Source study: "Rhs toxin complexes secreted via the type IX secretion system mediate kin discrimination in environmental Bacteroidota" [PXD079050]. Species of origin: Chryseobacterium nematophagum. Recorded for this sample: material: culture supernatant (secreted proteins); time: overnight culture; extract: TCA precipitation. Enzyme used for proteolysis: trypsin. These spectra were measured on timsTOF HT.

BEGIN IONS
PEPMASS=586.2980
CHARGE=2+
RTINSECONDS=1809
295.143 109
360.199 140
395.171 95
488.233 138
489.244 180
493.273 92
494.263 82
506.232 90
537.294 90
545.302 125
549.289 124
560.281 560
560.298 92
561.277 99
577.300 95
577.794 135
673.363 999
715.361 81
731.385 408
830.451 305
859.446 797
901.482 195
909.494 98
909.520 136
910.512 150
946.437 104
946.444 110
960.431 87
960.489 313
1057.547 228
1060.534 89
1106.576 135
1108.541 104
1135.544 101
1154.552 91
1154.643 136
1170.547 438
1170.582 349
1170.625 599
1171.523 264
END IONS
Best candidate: NPTWIAEANR
Est. probability: 0.99
Close rivals: none found
Modified residues: none
Bonds covered: 7 of 9
Precursor neutral mass: 1170.581 Da
Ions assigned:
m/z 295.143: b3-18
m/z 360.199: y3
m/z 489.244: y4
m/z 560.281: y5
m/z 577.300: precursor-18^2+
m/z 673.363: y6
m/z 859.446: y7
m/z 960.489: y8
m/z 1057.547: y9